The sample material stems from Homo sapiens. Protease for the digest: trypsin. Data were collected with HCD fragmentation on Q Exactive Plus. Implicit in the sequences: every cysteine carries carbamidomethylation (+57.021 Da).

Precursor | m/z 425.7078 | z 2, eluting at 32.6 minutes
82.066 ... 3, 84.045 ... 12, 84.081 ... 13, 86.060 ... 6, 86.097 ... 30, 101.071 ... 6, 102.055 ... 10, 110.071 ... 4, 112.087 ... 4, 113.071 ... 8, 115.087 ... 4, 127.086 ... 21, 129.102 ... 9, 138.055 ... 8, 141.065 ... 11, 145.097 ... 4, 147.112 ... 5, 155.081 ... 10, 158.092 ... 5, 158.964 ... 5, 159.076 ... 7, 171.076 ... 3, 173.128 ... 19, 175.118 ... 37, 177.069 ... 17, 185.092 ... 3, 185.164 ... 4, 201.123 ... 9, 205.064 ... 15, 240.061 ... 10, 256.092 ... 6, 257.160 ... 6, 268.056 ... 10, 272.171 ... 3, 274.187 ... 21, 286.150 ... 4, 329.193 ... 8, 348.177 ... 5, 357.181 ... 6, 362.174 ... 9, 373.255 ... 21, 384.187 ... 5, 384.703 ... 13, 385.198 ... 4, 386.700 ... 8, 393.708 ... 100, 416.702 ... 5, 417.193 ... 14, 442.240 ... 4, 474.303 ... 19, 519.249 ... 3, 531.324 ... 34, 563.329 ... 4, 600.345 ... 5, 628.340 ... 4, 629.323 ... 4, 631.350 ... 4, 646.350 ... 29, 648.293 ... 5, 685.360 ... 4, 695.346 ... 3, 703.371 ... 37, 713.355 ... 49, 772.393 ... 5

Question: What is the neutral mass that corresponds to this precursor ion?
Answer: Mass (neutral) 849.401 Da, computed as (m/z − 1.00728) × 2.

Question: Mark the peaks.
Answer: imm R-NH3 = 112.087 | b2-CH4SO = 141.065 | y1-NH3 = 158.092 | y1 = 175.118 | a2 = 177.069 | b2 = 205.064 | b3-CH4SO = 256.092 | y2-NH3 = 257.160 | y2 = 274.187 | y3 = 373.255 | parent-CH4SO++ = 393.708 | parent-H2O++ = 416.702 | parent-NH3++ = 417.193 | y4 = 474.303 | y5 = 531.324 | y6-H2O = 628.340 | y6-NH3 = 629.323 | y6 = 646.350 | y7-H2O = 685.360 | y7 = 703.371

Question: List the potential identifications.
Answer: M[Oxidation]GN[Deamidated]GTVVR
Conf.: 99%